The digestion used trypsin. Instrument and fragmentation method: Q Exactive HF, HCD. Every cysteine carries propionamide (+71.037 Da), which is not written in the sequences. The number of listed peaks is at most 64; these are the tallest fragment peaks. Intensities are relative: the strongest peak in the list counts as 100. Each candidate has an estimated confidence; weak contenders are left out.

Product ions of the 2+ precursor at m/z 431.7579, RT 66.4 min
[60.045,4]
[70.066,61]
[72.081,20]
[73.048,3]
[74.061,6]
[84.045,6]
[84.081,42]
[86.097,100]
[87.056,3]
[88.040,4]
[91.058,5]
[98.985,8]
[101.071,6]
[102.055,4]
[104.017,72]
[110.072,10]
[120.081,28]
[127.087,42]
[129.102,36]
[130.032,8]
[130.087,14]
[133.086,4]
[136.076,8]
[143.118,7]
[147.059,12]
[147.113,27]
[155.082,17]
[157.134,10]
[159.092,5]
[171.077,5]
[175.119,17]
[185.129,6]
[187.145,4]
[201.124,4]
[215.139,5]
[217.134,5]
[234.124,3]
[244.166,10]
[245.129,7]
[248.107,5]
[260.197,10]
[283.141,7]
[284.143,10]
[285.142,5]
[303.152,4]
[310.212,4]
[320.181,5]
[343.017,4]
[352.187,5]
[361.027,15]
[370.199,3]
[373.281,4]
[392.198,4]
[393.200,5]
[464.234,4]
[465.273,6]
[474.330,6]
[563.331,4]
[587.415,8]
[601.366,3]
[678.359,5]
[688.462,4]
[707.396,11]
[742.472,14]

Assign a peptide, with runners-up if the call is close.
CTLTLLK (99%)

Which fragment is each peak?
immonium T (74.06); immonium K-NH3 (84.08); immonium L/I (86.10); y1-H2O (129.10); y1-NH3 (130.09); a1 (147.06); y1 (147.11); a2 (248.11); y2 (260.20); y3 (373.28); y4 (474.33); y5 (587.42); y6 (688.46)

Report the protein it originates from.
Protein virilizer homolog (VIRMA, Q69YN4), residues 1008 to 1014.